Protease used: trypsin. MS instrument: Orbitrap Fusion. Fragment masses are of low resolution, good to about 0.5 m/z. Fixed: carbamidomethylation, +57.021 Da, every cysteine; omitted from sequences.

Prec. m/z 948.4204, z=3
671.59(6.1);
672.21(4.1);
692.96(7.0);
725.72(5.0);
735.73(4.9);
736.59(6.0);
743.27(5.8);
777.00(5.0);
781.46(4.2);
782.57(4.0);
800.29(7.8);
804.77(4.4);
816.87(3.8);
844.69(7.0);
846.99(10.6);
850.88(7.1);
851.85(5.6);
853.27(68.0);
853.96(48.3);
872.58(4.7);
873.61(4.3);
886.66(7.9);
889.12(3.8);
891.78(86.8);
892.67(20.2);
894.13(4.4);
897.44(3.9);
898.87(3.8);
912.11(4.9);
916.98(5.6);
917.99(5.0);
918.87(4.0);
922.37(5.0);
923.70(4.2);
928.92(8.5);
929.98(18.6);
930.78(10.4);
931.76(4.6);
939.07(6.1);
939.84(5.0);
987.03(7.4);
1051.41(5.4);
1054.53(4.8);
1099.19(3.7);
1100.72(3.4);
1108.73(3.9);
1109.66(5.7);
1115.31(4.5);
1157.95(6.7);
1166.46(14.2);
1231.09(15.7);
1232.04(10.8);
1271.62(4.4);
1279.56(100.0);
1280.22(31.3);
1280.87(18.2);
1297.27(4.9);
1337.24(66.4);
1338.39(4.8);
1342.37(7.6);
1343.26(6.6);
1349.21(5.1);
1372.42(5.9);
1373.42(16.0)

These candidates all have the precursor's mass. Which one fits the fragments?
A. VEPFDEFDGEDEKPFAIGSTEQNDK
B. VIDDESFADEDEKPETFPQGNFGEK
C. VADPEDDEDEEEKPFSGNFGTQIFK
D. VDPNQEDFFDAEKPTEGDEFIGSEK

Candidate C. Matches among the b and y ions: 5 for A, 3 for B, 18 for C and 4 for D.

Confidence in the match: 99%
Assigned peaks: {"735.73": "y_13^2+", "853.27": "y_22^3+", "891.78": "y_23^3+", "1051.41": "y_18^2+", "1115.31": "b_10", "1166.46": "y_20^2+", "1231.09": "y_21^2+", "1279.56": "y_22^2+", "1337.24": "y_23^2+", "1342.37": "y_12", "1343.26": "y_12 iso1", "1372.42": "y_24^2+", "1373.42": "b_12"}